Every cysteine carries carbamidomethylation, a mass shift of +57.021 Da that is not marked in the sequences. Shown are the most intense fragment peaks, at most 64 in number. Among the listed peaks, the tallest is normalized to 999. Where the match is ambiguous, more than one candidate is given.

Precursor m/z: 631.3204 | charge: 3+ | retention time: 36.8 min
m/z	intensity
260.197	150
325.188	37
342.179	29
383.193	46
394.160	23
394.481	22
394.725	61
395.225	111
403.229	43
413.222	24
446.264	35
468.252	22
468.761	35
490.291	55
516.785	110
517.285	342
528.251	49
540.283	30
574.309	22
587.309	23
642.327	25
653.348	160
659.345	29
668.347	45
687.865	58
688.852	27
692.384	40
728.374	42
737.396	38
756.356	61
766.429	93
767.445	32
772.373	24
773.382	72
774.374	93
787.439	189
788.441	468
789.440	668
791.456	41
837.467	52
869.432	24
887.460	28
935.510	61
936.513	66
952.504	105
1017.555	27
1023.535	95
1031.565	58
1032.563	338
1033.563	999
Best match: GTNPAVDTLADALYTEIK
ID confidence: 70%
Could also be: GTNPAVDTLADALYTELK (prob. 15%)
Leucine and isoleucine cannot be told apart here.
Matched peaks (best match):
260.197	150	y2+
325.188	37	?
342.179	29	?
383.193	46	?
394.160	23	?
394.481	22	?
394.725	61	?
395.225	111	?
403.229	43	?
413.222	24	?
446.264	35	?
468.252	22	?
468.761	35	?
490.291	55	y4+
516.785	110	?
517.285	342	?
528.251	49	?
540.283	30	b6+
574.309	22	?
587.309	23	?
642.327	25	?
653.348	160	y5+
659.345	29	?
668.347	45	y12-NH3++
687.865	58	?
688.852	27	?
692.384	40	?
728.374	42	?
737.396	38	?
756.356	61	b8+
766.429	93	y6+
767.445	32	?
772.373	24	?
773.382	72	?
774.374	93	?
787.439	189	?
788.441	468	?
789.440	668	?
791.456	41	?
837.467	52	y7+
869.432	24	b9+
887.460	28	?
935.510	61	?
936.513	66	?
952.504	105	y8+
1017.555	27	?
1023.535	95	y9+
1031.565	58	?
1032.563	338	?
1033.563	999	?

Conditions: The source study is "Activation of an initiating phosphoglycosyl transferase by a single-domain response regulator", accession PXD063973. The sample under study is from Myxococcus xanthus DK 1622. The sample: strain: DK1622 background; material: cells. The proteins were cleaved with trypsin. The instrument in this experiment was Orbitrap Exploris 480; ions were fragmented by HCD.